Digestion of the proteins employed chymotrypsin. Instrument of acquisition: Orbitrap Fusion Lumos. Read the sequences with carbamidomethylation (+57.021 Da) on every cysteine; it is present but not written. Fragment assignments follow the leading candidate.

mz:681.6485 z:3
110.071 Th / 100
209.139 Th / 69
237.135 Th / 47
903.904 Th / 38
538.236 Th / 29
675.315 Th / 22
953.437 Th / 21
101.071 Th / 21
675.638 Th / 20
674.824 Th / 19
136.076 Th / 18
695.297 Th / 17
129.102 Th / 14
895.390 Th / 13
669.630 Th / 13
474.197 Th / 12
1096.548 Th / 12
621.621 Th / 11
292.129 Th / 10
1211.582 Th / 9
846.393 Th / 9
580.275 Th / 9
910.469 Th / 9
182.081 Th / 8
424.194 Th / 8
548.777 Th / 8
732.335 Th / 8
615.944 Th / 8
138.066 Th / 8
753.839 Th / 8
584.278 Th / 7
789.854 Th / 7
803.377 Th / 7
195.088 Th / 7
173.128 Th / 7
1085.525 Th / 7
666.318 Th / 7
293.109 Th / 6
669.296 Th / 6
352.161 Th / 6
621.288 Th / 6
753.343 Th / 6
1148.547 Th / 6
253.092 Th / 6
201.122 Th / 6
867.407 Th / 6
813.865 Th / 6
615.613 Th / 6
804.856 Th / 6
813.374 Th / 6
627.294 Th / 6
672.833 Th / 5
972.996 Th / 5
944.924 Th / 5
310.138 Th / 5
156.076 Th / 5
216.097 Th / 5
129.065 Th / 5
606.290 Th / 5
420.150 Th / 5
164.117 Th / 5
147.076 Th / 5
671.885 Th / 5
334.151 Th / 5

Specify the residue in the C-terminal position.
Tyrosine (Y).

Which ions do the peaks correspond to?
mz,ion
182.081,y1
310.138,y2
910.469,y7
1096.548,y8
548.777,y8^2
1211.582,y9
606.290,y9^2
674.824,y10^2
732.335,y11^2
789.854,y12^2
846.393,y13^2
903.904,y14^2
953.437,y15^2
237.135,b2
352.161,b3
580.275,b5
695.297,b6
474.197,b8^2
803.377,b13^2
867.407,b14^2
292.129,y2-18
293.109,y2-17
666.318,y10-17^2
895.390,y14-17^2
944.924,y15-17^2
334.151,b3-18
209.139,a2
675.638,parent-18^3
216.097,SQ internal
253.092,DH internal
101.071,Q immonium
110.071,H immonium
136.076,Y immonium

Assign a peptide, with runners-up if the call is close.
HVDIN[Deamidated]DHDWTRKSQQY, 99%